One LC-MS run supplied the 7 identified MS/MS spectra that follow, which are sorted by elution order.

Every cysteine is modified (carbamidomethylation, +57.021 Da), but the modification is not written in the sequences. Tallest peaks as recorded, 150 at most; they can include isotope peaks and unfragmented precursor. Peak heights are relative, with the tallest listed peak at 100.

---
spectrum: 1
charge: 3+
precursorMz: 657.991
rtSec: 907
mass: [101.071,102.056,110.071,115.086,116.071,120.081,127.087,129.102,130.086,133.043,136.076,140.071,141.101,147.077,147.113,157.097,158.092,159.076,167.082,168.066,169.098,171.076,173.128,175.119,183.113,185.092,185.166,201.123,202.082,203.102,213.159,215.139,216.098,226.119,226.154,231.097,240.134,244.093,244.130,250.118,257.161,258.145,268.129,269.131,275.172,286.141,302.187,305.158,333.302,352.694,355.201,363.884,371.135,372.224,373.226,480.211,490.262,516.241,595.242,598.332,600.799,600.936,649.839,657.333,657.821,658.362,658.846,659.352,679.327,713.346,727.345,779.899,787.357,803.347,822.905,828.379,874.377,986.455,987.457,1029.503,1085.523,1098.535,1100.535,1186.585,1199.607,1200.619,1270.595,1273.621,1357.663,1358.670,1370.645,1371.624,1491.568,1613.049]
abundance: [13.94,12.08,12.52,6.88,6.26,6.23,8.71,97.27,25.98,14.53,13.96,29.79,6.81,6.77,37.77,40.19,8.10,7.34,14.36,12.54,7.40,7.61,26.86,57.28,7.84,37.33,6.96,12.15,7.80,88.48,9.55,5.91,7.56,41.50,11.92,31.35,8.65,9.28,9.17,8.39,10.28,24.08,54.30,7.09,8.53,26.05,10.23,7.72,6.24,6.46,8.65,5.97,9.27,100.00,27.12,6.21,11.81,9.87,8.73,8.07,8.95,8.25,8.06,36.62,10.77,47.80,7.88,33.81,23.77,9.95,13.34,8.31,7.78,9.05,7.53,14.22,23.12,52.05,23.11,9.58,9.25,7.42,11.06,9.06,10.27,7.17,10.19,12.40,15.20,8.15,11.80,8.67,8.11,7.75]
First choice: TEPSTVSATSAARPEDPQK, almost certain
Organism: Phaeodactylum tricornutum | Order not fixed by the main ion series: T1-E2, S4-V6, S7-A8, S10-R13, P14-E15
Assigned peaks:
Q immonium	101.071
E immonium	102.056
y1-18	129.102
y1-17	130.086
y1	147.113
a2	203.102
b2	231.097
y4^2	244.130
y2-18	257.161
y2-17	258.145
internal PST-18	268.129
internal PST-18 isotope	269.131
y2	275.172
internal PST	286.141
y3-17	355.201
y3	372.224
y3 isotope	373.226
y13^2	679.327
y6	713.346
y16^2	822.905
b12-18	1085.523
y10	1098.535
y11	1199.607
y11 isotope	1200.619
y13	1357.663
y13 isotope	1358.670

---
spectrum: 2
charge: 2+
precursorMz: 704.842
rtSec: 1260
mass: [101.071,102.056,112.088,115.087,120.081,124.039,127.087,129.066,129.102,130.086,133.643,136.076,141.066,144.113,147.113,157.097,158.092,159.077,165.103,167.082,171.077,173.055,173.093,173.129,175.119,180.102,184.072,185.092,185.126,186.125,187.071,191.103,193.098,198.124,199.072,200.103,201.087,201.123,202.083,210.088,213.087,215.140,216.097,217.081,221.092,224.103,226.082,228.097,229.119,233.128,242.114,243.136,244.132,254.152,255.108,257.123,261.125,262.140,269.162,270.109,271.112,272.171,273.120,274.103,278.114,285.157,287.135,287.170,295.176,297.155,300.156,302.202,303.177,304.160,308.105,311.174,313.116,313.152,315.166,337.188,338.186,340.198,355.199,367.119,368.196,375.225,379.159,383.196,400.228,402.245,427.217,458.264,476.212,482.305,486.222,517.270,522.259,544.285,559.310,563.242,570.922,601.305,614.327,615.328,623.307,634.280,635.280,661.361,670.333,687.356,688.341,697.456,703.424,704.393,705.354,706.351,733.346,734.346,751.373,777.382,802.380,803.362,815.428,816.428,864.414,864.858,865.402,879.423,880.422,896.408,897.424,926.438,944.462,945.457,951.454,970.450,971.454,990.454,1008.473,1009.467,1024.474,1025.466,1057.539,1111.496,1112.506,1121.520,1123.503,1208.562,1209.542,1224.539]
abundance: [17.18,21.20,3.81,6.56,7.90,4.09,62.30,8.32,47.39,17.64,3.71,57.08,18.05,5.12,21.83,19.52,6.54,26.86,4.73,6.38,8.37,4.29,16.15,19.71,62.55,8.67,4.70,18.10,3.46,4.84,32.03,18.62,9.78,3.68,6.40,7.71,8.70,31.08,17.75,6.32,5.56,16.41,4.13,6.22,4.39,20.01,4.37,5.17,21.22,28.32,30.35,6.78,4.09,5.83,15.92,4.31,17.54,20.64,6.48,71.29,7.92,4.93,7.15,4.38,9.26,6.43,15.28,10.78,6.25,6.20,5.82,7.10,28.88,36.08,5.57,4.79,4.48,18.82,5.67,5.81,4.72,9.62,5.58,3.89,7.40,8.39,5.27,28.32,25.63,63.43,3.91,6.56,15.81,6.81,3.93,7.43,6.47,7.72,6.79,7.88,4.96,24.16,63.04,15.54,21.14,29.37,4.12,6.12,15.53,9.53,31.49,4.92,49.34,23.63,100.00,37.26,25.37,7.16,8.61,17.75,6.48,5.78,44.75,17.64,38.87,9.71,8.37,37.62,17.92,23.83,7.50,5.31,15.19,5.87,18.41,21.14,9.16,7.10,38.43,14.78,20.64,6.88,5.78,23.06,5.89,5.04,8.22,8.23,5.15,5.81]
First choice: ISPSGAYVASGDER, almost certain
Organism: Phaeodactylum tricornutum | Order not fixed by the main ion series: I1-S2, G5-A6, G11-D12
Assigned peaks:
E immonium	102.056
R-17 immonium	112.088
Y immonium	136.076
y1-17	158.092
a2	173.129
y1	175.119
b2	201.123
internal SGA	216.097
internal PSG-18	224.103
internal PSG	242.114
y2-17	287.135
y2	304.160
internal PSGA	313.152
internal VASG	315.166
internal SGAY	379.159
y4	476.212
y5	563.242
y6	634.280
y6 isotope	635.280
y7	733.346
y7 isotope	734.346
y8	896.408
y10	1024.474
y11	1111.496
y11 isotope	1112.506
y12	1208.562

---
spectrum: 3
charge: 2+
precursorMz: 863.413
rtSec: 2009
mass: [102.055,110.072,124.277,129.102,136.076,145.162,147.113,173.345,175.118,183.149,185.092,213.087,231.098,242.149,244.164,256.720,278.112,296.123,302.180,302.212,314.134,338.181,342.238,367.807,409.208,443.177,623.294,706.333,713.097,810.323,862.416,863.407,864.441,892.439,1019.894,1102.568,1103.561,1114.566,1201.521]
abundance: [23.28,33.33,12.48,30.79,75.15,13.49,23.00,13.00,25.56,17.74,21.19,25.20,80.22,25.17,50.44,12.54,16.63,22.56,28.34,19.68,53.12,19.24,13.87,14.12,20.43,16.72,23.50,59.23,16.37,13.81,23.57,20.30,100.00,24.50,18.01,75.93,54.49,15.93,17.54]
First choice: ETTEYPISVTQNESK, highly likely
Organism: Phaeodactylum tricornutum | Order not fixed by the main ion series: E1-T2, T3-Y5, P6-I7, S8-V9, T10-S14
Assigned peaks:
a1	102.055
y1-18	129.102
Y immonium	136.076
y1	147.113
b2-18	213.087
b2	231.098
b3-18	314.134
b4-18	443.177
y6	706.333
p^2	863.407
y8	892.439
y10	1102.568

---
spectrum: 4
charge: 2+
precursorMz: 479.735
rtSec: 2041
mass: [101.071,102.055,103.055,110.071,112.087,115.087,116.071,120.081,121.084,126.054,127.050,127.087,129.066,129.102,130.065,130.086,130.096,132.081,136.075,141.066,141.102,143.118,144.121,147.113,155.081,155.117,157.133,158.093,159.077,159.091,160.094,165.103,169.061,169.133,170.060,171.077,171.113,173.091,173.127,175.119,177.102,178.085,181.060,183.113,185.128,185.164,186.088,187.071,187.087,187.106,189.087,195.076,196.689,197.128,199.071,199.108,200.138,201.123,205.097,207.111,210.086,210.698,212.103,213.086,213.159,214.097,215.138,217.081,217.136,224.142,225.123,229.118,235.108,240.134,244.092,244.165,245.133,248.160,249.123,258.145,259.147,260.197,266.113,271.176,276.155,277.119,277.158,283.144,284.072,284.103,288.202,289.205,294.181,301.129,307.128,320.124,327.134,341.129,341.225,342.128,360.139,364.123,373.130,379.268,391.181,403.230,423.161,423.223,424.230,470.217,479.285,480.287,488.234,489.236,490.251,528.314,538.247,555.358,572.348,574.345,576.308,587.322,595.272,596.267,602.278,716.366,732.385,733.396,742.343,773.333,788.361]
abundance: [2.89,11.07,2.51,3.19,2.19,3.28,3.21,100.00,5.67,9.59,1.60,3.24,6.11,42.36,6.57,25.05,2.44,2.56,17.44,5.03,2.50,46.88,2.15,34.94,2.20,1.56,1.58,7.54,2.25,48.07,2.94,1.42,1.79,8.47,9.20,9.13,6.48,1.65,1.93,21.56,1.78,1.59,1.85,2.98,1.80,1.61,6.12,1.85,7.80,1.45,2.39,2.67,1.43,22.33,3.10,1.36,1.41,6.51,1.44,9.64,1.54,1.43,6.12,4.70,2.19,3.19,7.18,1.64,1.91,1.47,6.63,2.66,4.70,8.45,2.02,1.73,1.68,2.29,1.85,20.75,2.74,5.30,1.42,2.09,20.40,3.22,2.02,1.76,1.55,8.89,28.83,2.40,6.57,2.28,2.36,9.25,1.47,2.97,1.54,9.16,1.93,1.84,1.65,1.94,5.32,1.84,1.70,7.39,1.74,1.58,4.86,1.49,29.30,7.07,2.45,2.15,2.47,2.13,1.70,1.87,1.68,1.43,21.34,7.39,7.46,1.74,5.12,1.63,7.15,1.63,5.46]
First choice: GLWNPDEK, almost certain
Organism: Phaeodactylum tricornutum | Order not fixed by the main ion series: G1-L2
Assigned peaks:
E immonium	102.055
y1-18	129.102
y1-17	130.086
a2	143.118
a2 isotope	144.121
y1	147.113
W immonium	159.091
W immonium isotope	160.094
b2	171.113
y2-18	258.145
y2-18 isotope	259.147
y2	276.155
y2 isotope	277.158
internal PDE	342.128
y3	391.181
y4	488.234
y4 isotope	489.236
y5	602.278
y6	788.361
Another precursor seems to contribute: ESFGDFEK [z=2] - b2 217.081, y3 423.223, y4 538.247, y5 595.272, y6 742.343

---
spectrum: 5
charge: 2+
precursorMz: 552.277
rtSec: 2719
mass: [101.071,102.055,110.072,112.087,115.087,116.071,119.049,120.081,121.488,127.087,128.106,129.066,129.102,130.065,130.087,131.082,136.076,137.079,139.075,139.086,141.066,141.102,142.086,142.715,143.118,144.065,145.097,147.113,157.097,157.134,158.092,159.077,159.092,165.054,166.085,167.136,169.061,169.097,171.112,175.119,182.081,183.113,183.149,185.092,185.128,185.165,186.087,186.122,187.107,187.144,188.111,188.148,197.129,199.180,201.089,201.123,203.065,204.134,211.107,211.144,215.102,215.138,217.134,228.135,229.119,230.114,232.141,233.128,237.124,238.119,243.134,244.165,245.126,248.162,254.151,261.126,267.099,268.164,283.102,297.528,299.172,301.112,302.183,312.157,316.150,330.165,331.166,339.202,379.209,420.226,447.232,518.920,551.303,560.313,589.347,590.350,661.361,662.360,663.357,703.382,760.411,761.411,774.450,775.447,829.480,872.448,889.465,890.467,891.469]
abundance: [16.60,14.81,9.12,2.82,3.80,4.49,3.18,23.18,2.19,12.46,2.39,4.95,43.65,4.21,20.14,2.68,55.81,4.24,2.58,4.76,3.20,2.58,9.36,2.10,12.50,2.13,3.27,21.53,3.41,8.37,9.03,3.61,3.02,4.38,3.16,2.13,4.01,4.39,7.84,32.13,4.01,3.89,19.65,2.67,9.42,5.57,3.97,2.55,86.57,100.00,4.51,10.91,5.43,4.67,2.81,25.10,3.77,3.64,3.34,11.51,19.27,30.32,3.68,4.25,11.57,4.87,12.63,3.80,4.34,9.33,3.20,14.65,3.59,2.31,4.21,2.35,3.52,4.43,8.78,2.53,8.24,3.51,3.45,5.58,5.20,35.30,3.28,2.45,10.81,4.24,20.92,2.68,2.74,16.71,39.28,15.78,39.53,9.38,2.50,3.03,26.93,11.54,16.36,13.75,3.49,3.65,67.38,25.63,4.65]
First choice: DVEGNPIFGR, almost certain
Order not fixed by the main ion series: D1-V2, P6-I7
Assigned peaks:
E immonium	102.055
R-17 immonium	112.087
F immonium	120.081
y1-17	158.092
y1	175.119
a2	187.107
a2 isotope	188.111
b2	215.102
y2	232.141
internal EGN-18	283.102
internal EGN	301.112
a3	316.150
y3	379.209
y5	589.347
y5 isotope	590.350
y6	703.382
y7	760.411
y7 isotope	761.411

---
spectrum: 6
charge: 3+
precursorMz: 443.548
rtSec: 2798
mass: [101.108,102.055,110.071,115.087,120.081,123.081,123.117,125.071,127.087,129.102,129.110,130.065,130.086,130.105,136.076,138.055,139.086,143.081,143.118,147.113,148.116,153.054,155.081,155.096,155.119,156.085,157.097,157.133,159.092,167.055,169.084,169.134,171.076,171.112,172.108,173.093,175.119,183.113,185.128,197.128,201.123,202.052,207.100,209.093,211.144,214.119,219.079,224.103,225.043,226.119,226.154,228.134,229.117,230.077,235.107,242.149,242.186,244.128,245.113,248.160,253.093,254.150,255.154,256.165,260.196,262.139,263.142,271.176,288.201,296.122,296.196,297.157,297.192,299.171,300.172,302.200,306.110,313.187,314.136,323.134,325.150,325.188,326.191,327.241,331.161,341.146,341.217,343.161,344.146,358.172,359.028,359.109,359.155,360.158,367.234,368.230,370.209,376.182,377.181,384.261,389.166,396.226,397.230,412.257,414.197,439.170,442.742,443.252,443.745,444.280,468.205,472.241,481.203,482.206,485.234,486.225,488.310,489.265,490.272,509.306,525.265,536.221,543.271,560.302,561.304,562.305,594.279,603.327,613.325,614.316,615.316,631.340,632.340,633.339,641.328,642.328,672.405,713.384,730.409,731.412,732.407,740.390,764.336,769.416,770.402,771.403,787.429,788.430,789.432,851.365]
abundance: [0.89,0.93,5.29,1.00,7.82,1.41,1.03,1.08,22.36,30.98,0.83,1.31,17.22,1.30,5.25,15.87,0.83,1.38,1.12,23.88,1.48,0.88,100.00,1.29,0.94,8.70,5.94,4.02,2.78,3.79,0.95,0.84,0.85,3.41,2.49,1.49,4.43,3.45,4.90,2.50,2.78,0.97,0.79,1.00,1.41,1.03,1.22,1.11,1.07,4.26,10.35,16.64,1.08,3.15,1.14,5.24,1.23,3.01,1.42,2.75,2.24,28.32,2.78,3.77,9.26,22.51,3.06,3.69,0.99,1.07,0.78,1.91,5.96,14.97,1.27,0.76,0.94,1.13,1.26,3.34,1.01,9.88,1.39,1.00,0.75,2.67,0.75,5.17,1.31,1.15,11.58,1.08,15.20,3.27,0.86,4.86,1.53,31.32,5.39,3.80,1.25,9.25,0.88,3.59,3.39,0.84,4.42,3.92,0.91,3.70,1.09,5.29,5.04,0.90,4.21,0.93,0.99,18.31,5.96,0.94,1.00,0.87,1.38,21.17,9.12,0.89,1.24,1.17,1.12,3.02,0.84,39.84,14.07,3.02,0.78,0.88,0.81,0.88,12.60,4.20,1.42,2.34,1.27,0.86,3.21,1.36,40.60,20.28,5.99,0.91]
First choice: AM[Oxidation]SPWHDIDLK, highly likely
Organism: Phaeodactylum tricornutum | Order not fixed by the main ion series: A1-M2, P4-W5, H6-D7, I8-D9
Assigned peaks:
K immonium	101.108
H immonium	110.071
y1-18	129.102
y1-17	130.086
y1	147.113
y1 isotope	148.116
b2-64	155.081
b2-64 isotope	156.085
W immonium	159.092
b2	219.079
y2-18	242.186
y2	260.196
b3	306.110
y4	488.310
y6	740.390

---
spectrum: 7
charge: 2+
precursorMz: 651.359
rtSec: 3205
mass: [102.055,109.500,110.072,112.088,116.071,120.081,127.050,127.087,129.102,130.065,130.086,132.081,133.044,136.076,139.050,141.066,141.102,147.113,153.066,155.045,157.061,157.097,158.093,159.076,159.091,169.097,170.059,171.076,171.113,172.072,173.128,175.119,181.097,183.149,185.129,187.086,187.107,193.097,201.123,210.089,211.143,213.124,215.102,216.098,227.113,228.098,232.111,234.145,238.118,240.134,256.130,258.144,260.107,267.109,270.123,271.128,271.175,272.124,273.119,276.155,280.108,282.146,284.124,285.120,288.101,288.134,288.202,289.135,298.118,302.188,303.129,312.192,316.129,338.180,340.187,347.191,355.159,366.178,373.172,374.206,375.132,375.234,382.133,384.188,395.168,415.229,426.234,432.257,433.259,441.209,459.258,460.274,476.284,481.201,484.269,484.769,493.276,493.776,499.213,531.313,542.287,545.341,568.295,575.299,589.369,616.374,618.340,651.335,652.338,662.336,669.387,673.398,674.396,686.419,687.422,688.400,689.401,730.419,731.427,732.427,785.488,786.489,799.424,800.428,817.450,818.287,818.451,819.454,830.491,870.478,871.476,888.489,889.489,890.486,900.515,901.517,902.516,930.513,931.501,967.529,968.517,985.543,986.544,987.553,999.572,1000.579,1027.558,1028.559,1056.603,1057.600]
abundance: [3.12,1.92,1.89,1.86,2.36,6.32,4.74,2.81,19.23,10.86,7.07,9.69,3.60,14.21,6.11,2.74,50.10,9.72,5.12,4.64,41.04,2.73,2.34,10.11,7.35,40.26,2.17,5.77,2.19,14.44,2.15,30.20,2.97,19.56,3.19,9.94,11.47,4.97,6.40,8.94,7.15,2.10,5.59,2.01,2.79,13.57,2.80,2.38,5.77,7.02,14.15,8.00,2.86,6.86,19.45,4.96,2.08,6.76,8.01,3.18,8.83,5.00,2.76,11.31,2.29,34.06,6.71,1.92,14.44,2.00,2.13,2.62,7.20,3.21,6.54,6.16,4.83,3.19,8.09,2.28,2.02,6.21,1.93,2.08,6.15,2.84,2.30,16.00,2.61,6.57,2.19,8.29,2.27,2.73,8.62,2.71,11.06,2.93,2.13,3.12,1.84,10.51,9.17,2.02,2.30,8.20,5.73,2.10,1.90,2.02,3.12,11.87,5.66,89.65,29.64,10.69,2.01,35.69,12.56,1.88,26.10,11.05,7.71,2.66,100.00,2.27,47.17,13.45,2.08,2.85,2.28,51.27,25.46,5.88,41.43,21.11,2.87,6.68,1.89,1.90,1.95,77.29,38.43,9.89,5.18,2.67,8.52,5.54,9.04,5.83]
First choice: GSTGVDVPITSLR, almost certain
Organism: Phaeodactylum tricornutum | Order not fixed by the main ion series: G1-T3
Assigned peaks:
R-17 immonium	112.088
b2-18	127.050
y1-17	158.093
y1	175.119
b3-18	228.098
internal TGV-18	240.134
internal TGV	258.144
y2-17	271.175
internal GVD	272.124
b4-18	285.120
y2	288.202
b4	303.129
internal PIT	312.192
internal TGVD	373.172
y3	375.234
b5-18	384.188
y4-17	459.258
y4	476.284
b6-18	499.213
y5	589.369
y6-17	669.387
y6	686.419
y6 isotope	687.422
y7	785.488
y7 isotope	786.489
y8	900.515
y8 isotope	901.517
y8 2nd isotope	902.516
y9	999.572
y9 isotope	1000.579
y10	1056.603
y10 isotope	1057.600
Another precursor seems to contribute: EWPASGGAIGSIR [z=2] - b2 316.129, y4 432.257, y5 545.341, y6 616.374, y7 673.398, y8 730.419, y9 817.450, y10 888.489, y11 985.543

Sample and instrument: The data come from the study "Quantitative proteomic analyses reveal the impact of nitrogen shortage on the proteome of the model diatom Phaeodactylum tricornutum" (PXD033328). The sample analysed here came from Phaeodactylum tricornutum. Experimental condition: strain: Pt1 CCMP2561; material: cells; time: 7 days. Proteins were digested with trypsin. For these measurements the instrument was Q Exactive HF and fragmentation was done by HCD.